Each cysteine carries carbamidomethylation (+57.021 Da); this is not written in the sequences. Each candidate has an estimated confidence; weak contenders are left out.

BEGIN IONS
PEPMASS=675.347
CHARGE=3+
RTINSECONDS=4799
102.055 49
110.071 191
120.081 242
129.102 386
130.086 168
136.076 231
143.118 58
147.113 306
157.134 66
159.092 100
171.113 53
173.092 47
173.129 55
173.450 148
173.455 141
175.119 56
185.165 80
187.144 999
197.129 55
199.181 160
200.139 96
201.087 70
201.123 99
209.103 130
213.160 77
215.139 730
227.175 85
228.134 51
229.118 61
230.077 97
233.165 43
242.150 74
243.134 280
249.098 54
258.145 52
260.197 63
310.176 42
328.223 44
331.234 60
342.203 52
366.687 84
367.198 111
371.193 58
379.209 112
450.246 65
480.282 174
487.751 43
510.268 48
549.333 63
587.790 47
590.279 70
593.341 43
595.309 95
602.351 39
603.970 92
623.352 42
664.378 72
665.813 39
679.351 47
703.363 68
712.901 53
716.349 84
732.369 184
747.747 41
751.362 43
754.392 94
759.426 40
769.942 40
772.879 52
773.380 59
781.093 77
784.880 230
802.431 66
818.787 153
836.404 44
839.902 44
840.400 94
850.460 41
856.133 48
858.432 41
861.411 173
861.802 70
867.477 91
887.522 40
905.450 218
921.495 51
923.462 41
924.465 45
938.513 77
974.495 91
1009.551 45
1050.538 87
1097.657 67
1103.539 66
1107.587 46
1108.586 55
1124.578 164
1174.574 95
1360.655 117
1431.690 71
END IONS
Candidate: TILQHAWAEIEHDIGYK
Posterior probability: 99%
Alternatives: none found
PTMs: none
Molecular formula: C93H138N24O27
Explained intensity: 68%
Protein's organism: Sulfurospirillum multivorans
Explained peaks:
  147.113 y1
  310.176 y2
  367.198 y3
  480.282 y4
  595.309 y5
  732.369 y6
  366.687 y6 2+
  861.411 y7
  974.495 y8
  487.751 y8 2+
  1103.539 y9
  1174.574 y10
  587.790 y10 2+
  1360.655 y11
  1431.690 y12
  716.349 y12 2+
  784.880 y13 2+
  905.450 y15 2+
  603.970 y15 3+
  215.139 b2
  328.223 b3
  593.341 b5
  664.378 b6
  850.460 b7
  921.495 b8
  1050.538 b9
  772.879 b13 2+
  129.102 y1-H2O
  130.086 y1-NH3
  839.902 y14-H2O 2+
  840.400 y14-NH3 2+
  197.129 b2-H2O
  187.144 a2
  143.118 int IG-CO
  171.113 int IG
  173.092 int AE-CO
  199.181 int IL-CO
  201.087 int AE
  201.123 int DI-CO
  209.103 int HA
  227.175 int IL
  229.118 int DI
  242.150 int LQ
  243.134 int EI
  379.209 int LQH
  450.246 int LQHA
  102.055 immonium E
  110.071 immonium H
  136.076 immonium Y
  159.092 immonium W
  773.380 b13 2+ M+1

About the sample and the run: The study covers Sulfurospirillum multivorans and Sulfurospirillum cavolei NBRC 109482. Conditions of this sample: material: cells; extract: crude extract, short SDS gel cleanup. The peptides come from proteins digested with trypsin. Precursors were fragmented using HCD; instrument: Orbitrap Fusion.